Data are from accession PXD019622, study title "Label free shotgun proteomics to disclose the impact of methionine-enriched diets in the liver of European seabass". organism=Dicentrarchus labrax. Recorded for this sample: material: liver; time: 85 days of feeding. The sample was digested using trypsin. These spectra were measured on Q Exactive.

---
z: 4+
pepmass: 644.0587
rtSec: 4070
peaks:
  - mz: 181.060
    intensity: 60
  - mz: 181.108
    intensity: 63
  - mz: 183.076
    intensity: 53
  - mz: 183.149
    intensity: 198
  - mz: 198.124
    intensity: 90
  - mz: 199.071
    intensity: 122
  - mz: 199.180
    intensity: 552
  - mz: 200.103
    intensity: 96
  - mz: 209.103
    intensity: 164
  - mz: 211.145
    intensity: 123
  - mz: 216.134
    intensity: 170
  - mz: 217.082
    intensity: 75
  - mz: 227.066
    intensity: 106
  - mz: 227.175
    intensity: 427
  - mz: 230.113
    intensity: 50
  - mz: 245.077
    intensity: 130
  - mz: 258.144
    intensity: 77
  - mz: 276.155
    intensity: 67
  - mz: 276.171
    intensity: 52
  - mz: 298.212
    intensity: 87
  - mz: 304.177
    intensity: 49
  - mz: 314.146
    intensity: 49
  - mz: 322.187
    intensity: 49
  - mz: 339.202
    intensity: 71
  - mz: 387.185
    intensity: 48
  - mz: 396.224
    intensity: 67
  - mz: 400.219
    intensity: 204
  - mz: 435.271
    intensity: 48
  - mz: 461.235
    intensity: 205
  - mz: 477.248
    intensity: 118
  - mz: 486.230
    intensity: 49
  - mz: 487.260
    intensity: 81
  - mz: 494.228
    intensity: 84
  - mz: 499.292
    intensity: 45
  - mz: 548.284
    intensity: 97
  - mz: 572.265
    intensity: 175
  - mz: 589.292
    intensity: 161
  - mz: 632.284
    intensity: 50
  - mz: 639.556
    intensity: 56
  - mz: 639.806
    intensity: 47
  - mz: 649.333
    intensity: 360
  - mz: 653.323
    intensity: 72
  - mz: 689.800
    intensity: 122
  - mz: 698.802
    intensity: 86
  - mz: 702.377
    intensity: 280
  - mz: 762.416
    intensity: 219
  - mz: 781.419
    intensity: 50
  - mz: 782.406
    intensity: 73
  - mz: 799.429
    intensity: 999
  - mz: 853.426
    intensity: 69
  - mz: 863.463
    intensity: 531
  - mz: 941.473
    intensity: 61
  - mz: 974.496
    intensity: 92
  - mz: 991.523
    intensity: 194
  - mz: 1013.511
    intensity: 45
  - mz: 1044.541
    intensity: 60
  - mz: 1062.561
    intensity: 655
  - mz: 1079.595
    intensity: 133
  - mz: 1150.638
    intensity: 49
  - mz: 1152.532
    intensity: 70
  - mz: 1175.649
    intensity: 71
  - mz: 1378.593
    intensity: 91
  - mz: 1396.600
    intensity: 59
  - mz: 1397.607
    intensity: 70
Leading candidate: EDFKDRVDEFDYSKPLQGQEK (prob. 90%)
Mass error: -1.0 ppm
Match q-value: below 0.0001
Neutral mass: 2572.206 Da
Stretches of unproven order: E1-D2, F3-D11, Y12-K14, G18-Q19, E20-K21
Peaks accounted for: y2 at 276.155 | y4 at 461.235 | y5 at 589.292 | y6 at 702.377 | y7 at 799.429 | y7++ at 400.219 | b2 at 245.077 | b11 at 1396.600 | b11++ at 698.802 | y2-H2O at 258.144 | y3-NH3 at 387.185 | y5-NH3 at 572.265 | y7-H2O at 781.419 | y7-NH3 at 782.406 | b2-H2O at 227.066 | b8-H2O++ at 494.228 | b10-H2O++ at 632.284 | b11-H2O at 1378.593 | b11-H2O++ at 689.800 | a2 at 217.082 | parent-H2O++++ at 639.556 | parent-NH3++++ at 639.806 | internal QGQ at 314.146 | internal PLQ at 339.202 | internal PLQG at 396.224 | internal DRVD at 486.230 | internal PLQGQE at 653.323 | b11 iso1 at 1397.607
Probably co-isolated: HALIIYDDLSK (2+, m/z 644.35): b2 at 209.103 | b3 at 322.187 | b4 at 435.271 | y7 at 853.426 | b8 at 941.473 | y9 at 1079.595 | y10 at 1150.638